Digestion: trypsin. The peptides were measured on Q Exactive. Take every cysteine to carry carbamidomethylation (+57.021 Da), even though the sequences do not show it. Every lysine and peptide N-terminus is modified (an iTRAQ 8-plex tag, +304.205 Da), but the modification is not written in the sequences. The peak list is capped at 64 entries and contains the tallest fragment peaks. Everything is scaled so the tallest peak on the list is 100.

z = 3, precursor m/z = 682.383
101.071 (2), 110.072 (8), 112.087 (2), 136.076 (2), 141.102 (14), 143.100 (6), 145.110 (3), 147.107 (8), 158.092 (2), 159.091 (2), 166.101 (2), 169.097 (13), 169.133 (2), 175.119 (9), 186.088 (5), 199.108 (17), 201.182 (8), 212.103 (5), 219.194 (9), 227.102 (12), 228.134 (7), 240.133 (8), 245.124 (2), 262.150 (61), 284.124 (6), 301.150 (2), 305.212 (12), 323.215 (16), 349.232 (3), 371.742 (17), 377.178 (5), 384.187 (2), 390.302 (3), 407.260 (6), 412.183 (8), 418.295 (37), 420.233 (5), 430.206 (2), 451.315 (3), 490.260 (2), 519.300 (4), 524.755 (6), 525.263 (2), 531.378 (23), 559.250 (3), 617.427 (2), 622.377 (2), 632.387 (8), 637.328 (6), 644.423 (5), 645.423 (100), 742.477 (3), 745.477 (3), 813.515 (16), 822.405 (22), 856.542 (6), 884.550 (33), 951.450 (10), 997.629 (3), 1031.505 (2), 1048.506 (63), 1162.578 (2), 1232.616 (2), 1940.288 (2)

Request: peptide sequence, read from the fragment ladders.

With a charge of 3+, the precursor at m/z 682.383 amounts to 2044.127 Da as a neutral molecule.

y series, C-terminal end first, starting from the mass of water plus a proton (19.018):
y1 175.119: +156.101 = R
y2 262.150: +87.031 = S
y3 377.178: +115.028 = D
y4 490.260: +113.082 = L/I
y5 637.328: +147.068 = F
y7 822.405: +185.077 = a gap that fits A + N, or G + Q (order open)
y8 951.450: +129.045 = E
y9 1048.506: +97.056 = P
y11 1232.616: +184.110 = a gap that fits A + L/I (order open)
What remains between the final y ion and the whole peptide (MH+)? 812.52 = an open gap

b fragments, read from the N-terminus, starting with one proton (1.007):
b1 418.295: +417.288 = L/I with the terminal +304.21
b2 531.378: +113.083 = L/I
b3 645.423: +114.045 = N
b4 742.477: +97.054 = P
b5 813.515: +71.038 = A
b6 884.550: +71.035 = A
b7 997.629: +113.079 = L/I

Result: LLNPAALPE<gap 185.077>FLDSR, incomplete where a mass is shown. L is written for L/I.

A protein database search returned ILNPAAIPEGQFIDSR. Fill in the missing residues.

Gap 185.077 -> GQ (185.080)
The whole peptide comes to 2044.126 Da, against 2044.127 measured.

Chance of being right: 0.99
Identified fragments:
645.423 → b3
1048.506 → y9
262.150 → y2
418.295 → b1
884.550 → b6
531.378 → b2
822.405 → y7
199.108 → PE-CO internal
813.515 → b5
141.102 → PA-CO internal
169.097 → PA internal
227.102 → PE internal
305.212 → intact tag
951.450 → y8
175.119 → y1
240.133 → PAA internal
412.183 → PEGQ internal
228.134 → LN internal
637.328 → y5
524.755 → y9++
284.124 → PEG internal
377.178 → y3
212.103 → NP internal
186.088 → GQ internal
390.302 → a1
997.629 → b7
742.477 → b4
559.250 → PEGQF internal
1232.616 → y11
101.071 → immonium Q
245.124 → y2-NH3
158.092 → y1-NH3
617.427 → a3
112.087 → immonium R-NH3
490.260 → y4